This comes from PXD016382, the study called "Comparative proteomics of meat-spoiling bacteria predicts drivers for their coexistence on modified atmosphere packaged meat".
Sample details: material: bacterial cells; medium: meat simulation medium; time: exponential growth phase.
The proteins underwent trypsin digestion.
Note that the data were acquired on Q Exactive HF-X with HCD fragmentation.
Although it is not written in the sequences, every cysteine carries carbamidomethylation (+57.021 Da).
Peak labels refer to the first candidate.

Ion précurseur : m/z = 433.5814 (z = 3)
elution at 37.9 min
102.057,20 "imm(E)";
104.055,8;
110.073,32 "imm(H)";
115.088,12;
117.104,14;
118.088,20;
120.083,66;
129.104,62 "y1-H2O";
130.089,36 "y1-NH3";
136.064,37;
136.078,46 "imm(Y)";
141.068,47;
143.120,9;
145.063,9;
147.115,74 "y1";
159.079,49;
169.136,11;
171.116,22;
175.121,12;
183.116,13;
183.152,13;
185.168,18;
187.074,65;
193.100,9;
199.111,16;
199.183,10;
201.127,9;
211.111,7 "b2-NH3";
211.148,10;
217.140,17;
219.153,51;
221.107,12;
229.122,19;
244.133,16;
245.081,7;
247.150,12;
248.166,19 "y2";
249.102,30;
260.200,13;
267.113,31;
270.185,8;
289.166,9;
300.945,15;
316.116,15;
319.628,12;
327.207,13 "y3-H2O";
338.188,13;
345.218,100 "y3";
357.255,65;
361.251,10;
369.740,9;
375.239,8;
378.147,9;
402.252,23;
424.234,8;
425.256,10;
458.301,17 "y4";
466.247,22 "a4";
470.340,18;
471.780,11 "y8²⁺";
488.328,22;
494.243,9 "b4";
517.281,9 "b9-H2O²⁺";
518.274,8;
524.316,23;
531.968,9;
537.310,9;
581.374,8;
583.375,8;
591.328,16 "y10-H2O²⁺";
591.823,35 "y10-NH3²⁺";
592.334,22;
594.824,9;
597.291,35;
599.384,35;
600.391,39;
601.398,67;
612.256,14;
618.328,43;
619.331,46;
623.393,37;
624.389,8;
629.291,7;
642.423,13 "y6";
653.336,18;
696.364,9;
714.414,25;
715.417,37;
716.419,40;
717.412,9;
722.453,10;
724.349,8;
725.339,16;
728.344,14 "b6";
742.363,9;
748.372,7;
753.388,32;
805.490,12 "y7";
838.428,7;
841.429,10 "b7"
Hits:
#1 VQEHYAIIPTK | confident
PTMs: none; Molecular formula: C60H95N15O17; Calculated monoisotopic mass: 1297.7030 Da; Precursor error: +14.9 ppm; Share of listed intensity explained: 27%; Precursor neutral mass: 1297.722 Da
Likely co-fragmented peptide: SGVVYTIK (2+), giving b2 at 145.063; b3 at 244.133; y2 at 260.200; y3 at 361.251; y4 at 524.316; y6 at 722.453